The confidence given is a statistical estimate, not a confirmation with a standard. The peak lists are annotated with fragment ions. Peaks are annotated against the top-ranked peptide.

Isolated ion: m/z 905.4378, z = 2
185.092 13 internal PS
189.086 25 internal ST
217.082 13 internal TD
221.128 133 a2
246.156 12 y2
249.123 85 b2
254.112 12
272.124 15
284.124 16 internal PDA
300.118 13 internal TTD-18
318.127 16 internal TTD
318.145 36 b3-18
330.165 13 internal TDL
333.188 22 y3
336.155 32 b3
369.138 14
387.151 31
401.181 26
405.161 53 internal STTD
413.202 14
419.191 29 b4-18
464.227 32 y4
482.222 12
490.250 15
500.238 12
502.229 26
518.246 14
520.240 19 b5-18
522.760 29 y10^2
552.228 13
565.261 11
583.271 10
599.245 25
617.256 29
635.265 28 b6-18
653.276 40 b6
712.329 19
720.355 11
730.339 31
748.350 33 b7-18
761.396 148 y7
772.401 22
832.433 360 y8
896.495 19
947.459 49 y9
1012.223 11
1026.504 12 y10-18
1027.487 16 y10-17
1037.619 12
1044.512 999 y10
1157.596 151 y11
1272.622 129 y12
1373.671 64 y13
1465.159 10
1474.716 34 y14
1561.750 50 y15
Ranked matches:
* TFSTTDLPDAPSIMSAR - 0.99
Formula: C77H124N20O28S | Theoretical neutral mass: 1808.8615 Da | Precursor error: -0.2 ppm | Matched intensity: 87% | Bond coverage: 12 of 16 | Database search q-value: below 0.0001 | Species: Chaetomium thermophilum | Measured neutral mass: 1808.861 Da

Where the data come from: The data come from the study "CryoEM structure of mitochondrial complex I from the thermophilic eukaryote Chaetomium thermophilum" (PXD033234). The sample under study is from Thermochaetoides thermophila. Digestion was done with trypsin. The fragmentation method was HCD, and the measurements were made on Orbitrap Fusion Lumos.